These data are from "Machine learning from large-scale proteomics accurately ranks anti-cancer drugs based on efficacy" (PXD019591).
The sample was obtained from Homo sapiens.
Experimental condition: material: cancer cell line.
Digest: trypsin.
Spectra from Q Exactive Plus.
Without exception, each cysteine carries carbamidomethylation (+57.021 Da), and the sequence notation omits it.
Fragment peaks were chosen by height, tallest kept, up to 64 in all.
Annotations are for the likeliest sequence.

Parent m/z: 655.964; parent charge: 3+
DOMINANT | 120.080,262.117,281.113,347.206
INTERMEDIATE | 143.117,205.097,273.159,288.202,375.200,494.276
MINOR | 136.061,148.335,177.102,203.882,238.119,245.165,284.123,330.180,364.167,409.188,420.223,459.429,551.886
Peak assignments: -
ID: unassigned
Observed mass: 1964.870 Da